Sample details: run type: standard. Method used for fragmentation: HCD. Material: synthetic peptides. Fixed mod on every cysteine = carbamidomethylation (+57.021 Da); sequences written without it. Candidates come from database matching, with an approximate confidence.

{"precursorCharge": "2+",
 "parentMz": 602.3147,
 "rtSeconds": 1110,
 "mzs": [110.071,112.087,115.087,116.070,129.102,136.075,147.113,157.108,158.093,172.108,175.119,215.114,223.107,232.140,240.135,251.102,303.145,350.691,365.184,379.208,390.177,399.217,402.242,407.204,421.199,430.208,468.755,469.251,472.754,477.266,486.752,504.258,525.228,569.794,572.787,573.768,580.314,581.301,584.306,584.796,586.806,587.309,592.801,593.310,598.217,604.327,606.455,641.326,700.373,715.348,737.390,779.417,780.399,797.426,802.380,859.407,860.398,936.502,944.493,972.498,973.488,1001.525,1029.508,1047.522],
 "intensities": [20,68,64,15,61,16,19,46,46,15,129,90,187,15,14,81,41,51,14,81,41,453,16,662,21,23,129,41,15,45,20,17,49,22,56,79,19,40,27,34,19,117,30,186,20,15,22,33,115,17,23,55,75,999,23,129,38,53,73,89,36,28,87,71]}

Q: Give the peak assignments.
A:
y1+ +R	175.119
y2+ +G	232.140
y4+ +GI	402.242
y8+	700.373
y8++	350.691
y9+ +P	797.426
y9++	399.217
y10++ +R	477.266
b2+ +SY	251.102
b3+ +R	407.204
b4+ +P	504.258
b7+ +PGG	715.348
b8+ +S	802.380
b9+ +G	859.407
b9++	430.208
b10+ +I	972.498
b10++	486.752
b11+ +G	1029.508
y1-H2O+	157.108
y1-NH3+	158.093
y2-NH3+	215.114
y9-H2O+	779.417
y9-NH3+	780.399
y10-NH3+	936.502
y10-NH3++	468.755
b3-NH3+	390.177
b9-H2O++	421.199
a2+	223.107
a3+	379.208
a10+	944.493
prec-H2O++	593.310
imm R-NH3	112.087
imm Y	136.075

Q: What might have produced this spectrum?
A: {"SYRPPGGSGIGR": "99%"}

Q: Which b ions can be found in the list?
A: b2, b3, b4, b7, b8, b9, b10 and b11.

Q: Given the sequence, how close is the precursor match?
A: Error -0.6 ppm vs. calculated m/z 602.3151.

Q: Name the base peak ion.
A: The m/z 797.426 peak is y9+, meaning the last 9 residues (PPGGSGIGR), charge 1+.

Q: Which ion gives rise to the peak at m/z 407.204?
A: m/z 407.204 is b3+: the first 3 residues (SYR), charge 1+.